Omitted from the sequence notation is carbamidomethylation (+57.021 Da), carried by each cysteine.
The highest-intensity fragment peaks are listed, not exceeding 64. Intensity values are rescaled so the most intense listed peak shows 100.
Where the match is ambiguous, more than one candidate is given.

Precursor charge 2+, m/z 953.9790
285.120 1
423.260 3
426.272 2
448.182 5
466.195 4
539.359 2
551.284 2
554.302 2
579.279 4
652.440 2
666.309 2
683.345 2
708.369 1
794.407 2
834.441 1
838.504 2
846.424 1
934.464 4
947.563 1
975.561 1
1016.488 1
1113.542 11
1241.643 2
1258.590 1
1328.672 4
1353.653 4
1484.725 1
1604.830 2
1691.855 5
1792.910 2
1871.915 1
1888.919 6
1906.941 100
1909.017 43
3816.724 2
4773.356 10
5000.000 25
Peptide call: NTSYISKPWFEMYLK
Probability: 99%
Mods: none; Calculated mass: 1905.9335 Da; Explained intensity: 61%
Assignments:
- precursor, 1906.941
- y8, 1113.542
- b4-H2O, 448.182
- y13, 1691.855
- y10, 1328.672
- b5, 579.279
- b11, 1353.653
- b4, 466.195
- y3, 423.260
- y9, 1241.643
- internal ISKP, 426.272
- y4, 554.302
- y5, 683.345
- y12, 1604.830
- b7, 794.407
- b6, 666.309
- y14, 1792.910
- a5, 551.284
- b3-H2O, 285.120
- y13^2, 846.424
- y7, 1016.488

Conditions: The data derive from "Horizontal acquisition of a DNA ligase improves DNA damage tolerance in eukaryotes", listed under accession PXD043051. Source organism: Adineta vaga. Conditions of this sample: material: whole animal soluble protein extract. Proteins were proteolysed with trypsin. Source instrument: timsTOF Pro.